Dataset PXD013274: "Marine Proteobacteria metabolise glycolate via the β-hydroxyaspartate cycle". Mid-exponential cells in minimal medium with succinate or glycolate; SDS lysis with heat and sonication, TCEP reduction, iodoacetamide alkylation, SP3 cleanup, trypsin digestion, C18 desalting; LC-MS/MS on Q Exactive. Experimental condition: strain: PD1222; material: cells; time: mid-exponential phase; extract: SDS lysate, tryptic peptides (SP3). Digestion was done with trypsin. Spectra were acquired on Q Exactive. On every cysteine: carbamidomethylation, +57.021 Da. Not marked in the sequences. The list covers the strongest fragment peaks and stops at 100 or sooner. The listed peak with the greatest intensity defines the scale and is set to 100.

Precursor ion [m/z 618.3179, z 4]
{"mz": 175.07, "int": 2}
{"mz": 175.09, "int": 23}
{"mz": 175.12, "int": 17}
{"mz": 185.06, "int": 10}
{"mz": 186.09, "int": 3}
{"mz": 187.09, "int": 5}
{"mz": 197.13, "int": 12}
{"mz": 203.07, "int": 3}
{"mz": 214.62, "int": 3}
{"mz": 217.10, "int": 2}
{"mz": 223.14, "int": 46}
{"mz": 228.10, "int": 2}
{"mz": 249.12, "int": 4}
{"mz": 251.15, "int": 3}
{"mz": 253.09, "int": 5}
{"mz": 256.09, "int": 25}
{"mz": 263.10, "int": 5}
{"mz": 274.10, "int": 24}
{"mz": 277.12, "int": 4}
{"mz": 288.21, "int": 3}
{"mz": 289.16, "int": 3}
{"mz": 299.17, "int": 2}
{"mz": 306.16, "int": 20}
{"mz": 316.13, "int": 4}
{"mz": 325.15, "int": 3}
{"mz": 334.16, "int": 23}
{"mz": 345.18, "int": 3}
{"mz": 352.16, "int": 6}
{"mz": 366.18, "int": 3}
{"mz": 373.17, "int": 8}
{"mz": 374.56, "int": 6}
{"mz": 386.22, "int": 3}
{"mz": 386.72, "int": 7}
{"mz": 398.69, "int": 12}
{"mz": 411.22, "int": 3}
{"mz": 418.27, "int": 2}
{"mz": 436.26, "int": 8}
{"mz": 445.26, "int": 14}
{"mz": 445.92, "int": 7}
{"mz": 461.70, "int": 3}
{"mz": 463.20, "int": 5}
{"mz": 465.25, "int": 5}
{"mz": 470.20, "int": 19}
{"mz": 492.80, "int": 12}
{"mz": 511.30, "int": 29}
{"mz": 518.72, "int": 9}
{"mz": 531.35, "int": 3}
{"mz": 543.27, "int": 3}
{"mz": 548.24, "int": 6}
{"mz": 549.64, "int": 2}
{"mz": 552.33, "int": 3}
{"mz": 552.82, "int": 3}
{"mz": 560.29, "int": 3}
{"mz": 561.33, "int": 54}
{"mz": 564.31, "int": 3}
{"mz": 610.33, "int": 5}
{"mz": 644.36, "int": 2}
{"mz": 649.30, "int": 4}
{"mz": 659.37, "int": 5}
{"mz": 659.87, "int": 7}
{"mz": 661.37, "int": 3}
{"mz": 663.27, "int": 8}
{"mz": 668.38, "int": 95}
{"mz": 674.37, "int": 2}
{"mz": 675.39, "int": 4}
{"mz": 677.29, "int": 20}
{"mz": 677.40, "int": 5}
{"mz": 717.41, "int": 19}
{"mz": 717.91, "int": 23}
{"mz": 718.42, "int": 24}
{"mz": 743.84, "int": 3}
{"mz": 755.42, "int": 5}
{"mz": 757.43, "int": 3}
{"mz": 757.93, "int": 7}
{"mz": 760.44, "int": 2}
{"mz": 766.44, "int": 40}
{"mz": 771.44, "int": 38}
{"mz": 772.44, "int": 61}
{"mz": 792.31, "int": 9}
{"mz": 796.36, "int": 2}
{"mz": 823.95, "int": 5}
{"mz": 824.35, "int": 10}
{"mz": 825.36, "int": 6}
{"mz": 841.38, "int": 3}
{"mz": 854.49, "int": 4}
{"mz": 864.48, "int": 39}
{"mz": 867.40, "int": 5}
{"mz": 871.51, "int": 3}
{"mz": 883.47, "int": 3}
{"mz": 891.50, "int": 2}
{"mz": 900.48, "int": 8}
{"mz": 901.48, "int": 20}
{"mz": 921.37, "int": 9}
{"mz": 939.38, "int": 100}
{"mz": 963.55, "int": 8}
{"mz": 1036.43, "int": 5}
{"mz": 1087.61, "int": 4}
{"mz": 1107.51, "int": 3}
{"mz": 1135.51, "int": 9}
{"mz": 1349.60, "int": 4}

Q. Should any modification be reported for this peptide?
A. No modifications to list.

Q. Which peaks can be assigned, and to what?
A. 175.12 is y1 | 197.13 is int. PV | 214.62 is y3-NH3^2 | 223.14 is y3^2 | 249.12 is a2 | 251.15 is int. HL | 253.09 is int. DH | 263.10 is int. FD | 277.12 is b2 | 352.16 is int. VDH | 366.18 is int. DHL | 374.56 is y9^3 | 386.72 is y6^2 | 411.22 is int. DPVV | 436.26 is y7^2 | 445.26 is y3 | 445.92 is y11^3 | 465.25 is int. VDHL | 470.20 is b7^2 | 492.80 is y8^2 | 511.30 is y13^3 | 518.72 is b8^2 | 543.27 is y4-NH3 | 548.24 is b4 | 549.64 is y14^3 | 552.33 is y9-H2O^2 | 552.82 is y9-NH3^2 | 560.29 is y4 | 561.33 is y9^2 | 610.33 is y10-NH3^2 | 649.30 is a5 | 659.87 is y11-NH3^2 | 661.37 is int. PVVDHL | 668.38 is y11^2 | 677.29 is b5 | 717.91 is y12^2 | 718.42 is y12^2 isotope | 743.84 is b12^2 | 755.42 is y6-NH3 | 757.43 is y13-H2O^2 | 757.93 is y13-NH3^2 | 766.44 is y13^2 | 772.44 is y6 | 823.95 is y14^2 | 854.49 is y7-NH3 | 871.51 is y7 | 921.37 is b7-H2O | 939.38 is b7 | 1107.51 is a9 | 1135.51 is b9 | 1349.60 is b11

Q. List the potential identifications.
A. FERDEFDPVVDHLVLVDNRR (confidence 99%)

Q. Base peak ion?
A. m/z: 939.38 | Ion: b7 | Description: the first 7 residues (FERDEFD), charge 1+